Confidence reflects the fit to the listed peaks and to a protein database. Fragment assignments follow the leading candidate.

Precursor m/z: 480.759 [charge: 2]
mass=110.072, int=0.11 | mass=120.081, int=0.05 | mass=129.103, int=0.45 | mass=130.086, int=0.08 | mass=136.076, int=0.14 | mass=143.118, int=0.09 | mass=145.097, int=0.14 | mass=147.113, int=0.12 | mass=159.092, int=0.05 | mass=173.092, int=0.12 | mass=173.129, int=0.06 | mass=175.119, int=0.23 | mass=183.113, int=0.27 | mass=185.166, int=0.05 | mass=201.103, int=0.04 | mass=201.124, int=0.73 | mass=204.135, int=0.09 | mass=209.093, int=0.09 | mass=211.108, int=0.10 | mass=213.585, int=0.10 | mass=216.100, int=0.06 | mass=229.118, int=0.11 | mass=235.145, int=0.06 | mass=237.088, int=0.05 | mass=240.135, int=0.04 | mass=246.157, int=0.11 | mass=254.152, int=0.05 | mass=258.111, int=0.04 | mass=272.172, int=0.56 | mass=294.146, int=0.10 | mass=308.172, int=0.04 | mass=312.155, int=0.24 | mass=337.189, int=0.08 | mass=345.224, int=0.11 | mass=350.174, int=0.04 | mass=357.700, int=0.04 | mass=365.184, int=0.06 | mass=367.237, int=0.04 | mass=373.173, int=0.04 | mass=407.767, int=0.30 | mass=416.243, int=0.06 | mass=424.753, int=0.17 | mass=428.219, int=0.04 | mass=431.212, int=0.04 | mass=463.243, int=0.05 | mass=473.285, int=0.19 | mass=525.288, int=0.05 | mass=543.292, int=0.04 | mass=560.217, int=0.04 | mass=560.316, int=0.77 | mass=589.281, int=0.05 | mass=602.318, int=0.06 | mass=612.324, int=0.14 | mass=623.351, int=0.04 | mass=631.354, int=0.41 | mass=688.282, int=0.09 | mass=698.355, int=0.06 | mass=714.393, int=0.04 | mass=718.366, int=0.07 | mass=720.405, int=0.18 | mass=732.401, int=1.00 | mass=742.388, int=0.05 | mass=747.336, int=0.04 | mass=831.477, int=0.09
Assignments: y7 (732.401), y5 (560.316), a2 (201.124), y6 (631.354), b3-H2O (312.155), y1 (175.119), y4 (473.285), TA-CO internal (145.097), TA internal (173.092), y2 (246.157), b2 (229.118), y3 (345.224), b2-H2O (211.108), y8 (831.477), SQ internal (216.100), y8 2+ (416.243), y5-NH3 (543.292), y7-H2O 2+ (357.700), y7-H2O (714.393)
Peptide call: EVTASQVAR
Chance of being right: 99%
Mods: none
Molecular formula: C39H69N13O15
Explained intensity: 51%
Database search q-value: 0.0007
Protein match: CCR4-NOT transcription complex subunit 1 (cnot1, A1A5H6)

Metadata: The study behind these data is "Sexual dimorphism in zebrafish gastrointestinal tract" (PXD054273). Origin (species): Danio rerio. Conditions of this sample: material: gastrointestinal tract. Protease used: trypsin. Data were collected with HCD fragmentation on Q Exactive HF.